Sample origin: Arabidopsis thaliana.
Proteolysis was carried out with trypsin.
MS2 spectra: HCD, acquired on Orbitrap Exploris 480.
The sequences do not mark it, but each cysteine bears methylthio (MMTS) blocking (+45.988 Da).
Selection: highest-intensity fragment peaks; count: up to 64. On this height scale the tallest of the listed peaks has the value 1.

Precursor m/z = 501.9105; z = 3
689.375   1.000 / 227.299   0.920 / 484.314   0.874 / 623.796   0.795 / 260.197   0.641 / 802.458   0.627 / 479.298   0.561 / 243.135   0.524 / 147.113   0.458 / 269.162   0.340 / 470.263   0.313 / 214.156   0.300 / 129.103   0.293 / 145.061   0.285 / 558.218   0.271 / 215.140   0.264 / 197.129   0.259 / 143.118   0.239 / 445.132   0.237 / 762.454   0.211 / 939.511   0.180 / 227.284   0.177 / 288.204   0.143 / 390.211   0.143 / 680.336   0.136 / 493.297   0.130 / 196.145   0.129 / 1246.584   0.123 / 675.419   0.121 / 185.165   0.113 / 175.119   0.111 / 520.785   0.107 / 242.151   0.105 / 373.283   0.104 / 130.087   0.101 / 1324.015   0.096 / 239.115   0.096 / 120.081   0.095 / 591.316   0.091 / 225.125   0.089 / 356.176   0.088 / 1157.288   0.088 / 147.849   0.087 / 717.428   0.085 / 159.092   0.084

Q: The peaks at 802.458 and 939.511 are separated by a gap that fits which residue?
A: A gap of 137.053 fits histidine (H), residue mass 137.059.

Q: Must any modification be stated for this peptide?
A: No, none to report.

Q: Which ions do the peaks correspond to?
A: 175.119 (y1 +R), 390.211 (y3 +QS), 689.375 (y5 +WL), 802.458 (y6 +L), 939.511 (y7 +H), 470.263 (y7++), 520.785 (y8++ +T), 1246.584 (y10 +GC), 623.796 (y10++), 680.336 (y11++ +L), 145.061 (b2 +SG), 445.132 (internal-GCTH), 159.092 (immonium W)

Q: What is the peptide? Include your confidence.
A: SGLGCTHLWLQSR
Confidence: 99%